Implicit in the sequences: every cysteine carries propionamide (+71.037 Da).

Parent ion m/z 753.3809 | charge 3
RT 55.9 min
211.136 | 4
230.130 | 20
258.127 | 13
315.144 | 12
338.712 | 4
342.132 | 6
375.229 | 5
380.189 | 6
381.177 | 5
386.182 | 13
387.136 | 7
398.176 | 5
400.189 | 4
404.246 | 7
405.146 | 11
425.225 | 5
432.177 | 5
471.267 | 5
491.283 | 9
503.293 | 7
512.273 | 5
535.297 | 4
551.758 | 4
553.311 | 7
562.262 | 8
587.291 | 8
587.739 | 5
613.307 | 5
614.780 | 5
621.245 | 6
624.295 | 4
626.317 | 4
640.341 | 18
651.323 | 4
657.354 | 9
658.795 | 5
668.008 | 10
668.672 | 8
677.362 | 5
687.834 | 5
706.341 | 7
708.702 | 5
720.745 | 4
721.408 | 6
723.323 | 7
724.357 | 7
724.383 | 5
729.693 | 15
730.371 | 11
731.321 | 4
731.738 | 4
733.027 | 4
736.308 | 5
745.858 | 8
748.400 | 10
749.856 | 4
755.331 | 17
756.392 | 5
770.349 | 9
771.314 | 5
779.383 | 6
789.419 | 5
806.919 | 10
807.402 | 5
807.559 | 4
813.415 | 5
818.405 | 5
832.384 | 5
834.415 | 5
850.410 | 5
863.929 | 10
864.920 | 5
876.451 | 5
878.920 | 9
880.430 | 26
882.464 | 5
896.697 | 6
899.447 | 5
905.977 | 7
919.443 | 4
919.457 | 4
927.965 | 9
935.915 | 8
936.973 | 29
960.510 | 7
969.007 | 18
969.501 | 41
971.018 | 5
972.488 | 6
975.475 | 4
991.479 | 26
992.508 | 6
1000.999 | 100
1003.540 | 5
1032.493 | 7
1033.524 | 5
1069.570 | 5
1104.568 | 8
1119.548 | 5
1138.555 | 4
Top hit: AWGAIM(ox)TEADKVSELHQEVK (high, 99%)
Monoisotopic mass: 2257.1049 Da | Precursor mass error: +7.1 ppm | Intensity explained: 40% | Cleavages seen: 11 of 19 | Organism: Homo sapiens | Stretches of unproven order: E8-V12, E14-L15, H16-Q17, E18-K20
Marked peaks: a2+ (230.130); b2+ (258.127); b3+ (315.144); y3+ (375.229); b4+ (386.182); y5+ (640.341); y19+++ (729.693); y13++ (756.392); y14++ (806.919); y15++ (880.430); y7+ (882.464); y16-H2O++ (927.965); y16++ (936.973); y18-CH4SO++ (969.007); y8+ (969.501); y17++ (972.488); y18++ (1000.999)
Probably mixed in: CTELNQAWSSLGK (2+), giving b3+ (405.146); y5+ (491.283); y6+ (677.362); y7+ (748.400); y8+ (876.451)

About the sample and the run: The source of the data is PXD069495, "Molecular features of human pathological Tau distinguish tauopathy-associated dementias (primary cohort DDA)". The material is from Homo sapiens. The proteins were cleaved with trypsin. Instrument = timsTOF Pro.